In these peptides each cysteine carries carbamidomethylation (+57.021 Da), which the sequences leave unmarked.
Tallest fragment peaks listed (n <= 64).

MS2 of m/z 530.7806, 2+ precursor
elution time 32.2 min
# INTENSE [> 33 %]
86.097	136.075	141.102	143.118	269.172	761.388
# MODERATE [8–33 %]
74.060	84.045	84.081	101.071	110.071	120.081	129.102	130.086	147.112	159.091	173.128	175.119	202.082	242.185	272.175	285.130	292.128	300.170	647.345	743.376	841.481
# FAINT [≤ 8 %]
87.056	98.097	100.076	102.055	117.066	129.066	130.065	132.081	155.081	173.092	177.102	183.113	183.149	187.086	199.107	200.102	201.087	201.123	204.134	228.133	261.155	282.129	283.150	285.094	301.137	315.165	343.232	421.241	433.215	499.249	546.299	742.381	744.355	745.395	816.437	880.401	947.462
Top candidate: IWNTLNSGR
How sure: near certain, 99%
Also possible: none
Modified residues: none
Elemental formula: C46H73N15O14
Monoisotopic mass: 1059.5461 Da
Intensity explained: 34%
Backbone bonds with an ion: 7 of 8
Precursor neutral mass: 1059.547 Da
Specificity: one end was not made by the enzyme
Identified fragments:
Imm-T: 74.060
Imm-L/I: 86.097
Imm-N: 87.056
Imm-W: 159.091
y(1): 175.119
a(2): 272.175
b(2): 300.170
internal-LNS: 315.165
y(4): 433.215
y(5): 546.299
y(6): 647.345
b(6): 742.381
y(7)-H2O: 743.376
y(7)-NH3: 744.355
y(7): 761.388
y(8): 947.462

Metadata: Runs compare knockout and wild-type samples across two acquisition batches. The later batch pairs liver and lung samples from individual knockout and wild-type animals; the earlier batch splits samples into H and L groups. Sample conditions: material: lung. Peptides were produced with trypsin as the protease. Fragmentation used: HCD.